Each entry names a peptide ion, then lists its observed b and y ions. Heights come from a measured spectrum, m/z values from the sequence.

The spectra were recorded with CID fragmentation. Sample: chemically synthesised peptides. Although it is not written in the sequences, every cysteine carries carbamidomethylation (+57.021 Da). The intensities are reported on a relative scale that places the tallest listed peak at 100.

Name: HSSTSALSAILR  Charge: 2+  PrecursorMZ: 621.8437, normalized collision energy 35
175.119 1 y1
225.098 43 b2
286.127 1 b6++
288.203 6 y2
312.130 7 b3
336.724 1 y6++
372.242 1 y7++
386.185 1 b8++
401.287 13 y3
413.178 5 b4
466.282 1 y9++
472.324 9 y4
478.246 1 b10++
500.210 16 b5
509.798 1 y10++
553.314 8 y11++
559.356 23 y5
571.247 11 b6
672.440 29 y6
684.331 9 b7
743.477 29 y7
771.363 3 b8
830.509 28 y8
842.400 3 b9
931.557 41 y9
955.484 8 b10
1018.589 100 y10
1068.568 8 b11
1105.621 62 y11

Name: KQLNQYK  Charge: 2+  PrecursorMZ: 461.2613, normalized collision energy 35
147.113 15 y1
242.648 1 b4++
257.161 1 b2
306.677 1 b5++
310.176 31 y2
333.184 1 y5++
370.245 1 b3
388.208 1 b6++
397.214 2 y6++
484.288 1 b4
552.278 1 y4
612.346 100 b5
665.362 1 y5
775.410 96 b6
793.420 14 y6

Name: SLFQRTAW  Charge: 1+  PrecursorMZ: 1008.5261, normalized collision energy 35
348.192 7 b3
377.182 1 y3
476.250 8 b4
533.283 15 y4
632.352 100 b5
661.342 20 y5
733.399 34 b6
804.436 69 b7
808.410 20 y6
921.494 7 y7

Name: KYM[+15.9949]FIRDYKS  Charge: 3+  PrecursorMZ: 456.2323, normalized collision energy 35
199.108 1 y3++
220.104 1 b3++
234.145 2 y2
256.621 1 y4++
292.166 17 b2
350.180 1 b5++
391.214 3 y6++
397.208 39 y3
428.231 6 b6++
439.201 12 b3
464.748 1 y7++
485.744 74 b7++
512.235 3 y4
538.266 11 y8++
567.276 41 b8++
586.269 3 b4
619.797 49 y9++
631.324 100 b9++
668.336 2 y5
699.353 1 b5
781.420 1 y6
855.455 1 b6
928.489 1 y7
970.482 2 b7
1075.524 1 y8
1133.545 2 b8

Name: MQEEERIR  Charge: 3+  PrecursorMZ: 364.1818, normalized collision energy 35
175.119 1 y1
222.656 1 y3++
260.106 9 b2
287.177 29 y4++
351.698 4 y5++
389.149 1 b3
402.171 1 b6++
416.220 63 y6++
444.304 1 y3
458.713 1 b7++
480.249 100 y7++
518.192 4 b4
573.347 1 y4
647.234 1 b5
702.389 1 y5
803.335 1 b6

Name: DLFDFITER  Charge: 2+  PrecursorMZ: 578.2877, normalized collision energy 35
175.119 2 y1
229.118 36 b2
304.162 13 y2
333.184 1 y5++
376.187 20 b3
405.209 61 y3
464.232 46 y7++
491.214 21 b4
518.293 42 y4
520.774 3 y8++
638.282 26 b5
665.362 38 y5
751.366 32 b6
780.389 71 y6
852.414 9 b7
927.457 100 y7
981.456 3 b8